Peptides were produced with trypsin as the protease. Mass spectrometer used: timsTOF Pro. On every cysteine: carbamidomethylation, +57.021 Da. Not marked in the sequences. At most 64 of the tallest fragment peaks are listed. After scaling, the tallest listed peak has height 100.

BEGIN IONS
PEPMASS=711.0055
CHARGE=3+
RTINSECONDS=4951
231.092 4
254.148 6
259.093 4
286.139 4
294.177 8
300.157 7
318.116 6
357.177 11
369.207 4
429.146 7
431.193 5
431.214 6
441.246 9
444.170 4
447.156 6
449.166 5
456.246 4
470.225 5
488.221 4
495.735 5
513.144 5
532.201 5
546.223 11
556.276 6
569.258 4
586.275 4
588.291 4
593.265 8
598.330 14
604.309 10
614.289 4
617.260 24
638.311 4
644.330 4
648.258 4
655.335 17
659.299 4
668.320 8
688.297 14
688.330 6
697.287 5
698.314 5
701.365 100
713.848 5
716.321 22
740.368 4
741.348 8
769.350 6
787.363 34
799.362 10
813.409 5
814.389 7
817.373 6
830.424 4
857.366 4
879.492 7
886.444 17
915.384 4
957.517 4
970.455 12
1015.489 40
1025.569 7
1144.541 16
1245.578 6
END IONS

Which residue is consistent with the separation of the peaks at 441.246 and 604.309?
The separation is 163.063, consistent with tyrosine (Y) at residue mass 163.063.

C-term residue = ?
Lysine (K)

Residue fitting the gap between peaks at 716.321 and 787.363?
A difference of 71.042 is observed; it matches alanine (A), residue mass 71.037.

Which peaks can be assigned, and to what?
y2 294.18, y3 441.25, y4 604.31, y5 701.37, y8 1015.49, y9 1144.54, b3 300.16, b4 431.19, b5 546.22, b6 617.26, b7 716.32, b8 787.36, b9 886.44, b12 1245.58, y10-18^2 614.29, b7-18 698.31, b8-18 769.35, a7 688.33, internal EE 259.09, internal DAV 286.14, internal DAVA 357.18, internal EEGQ 444.17, internal EMDA 447.16

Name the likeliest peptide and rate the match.
1. GLEMDAVAVTEEGQPYFFK - 99%

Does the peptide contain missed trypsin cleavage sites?
None.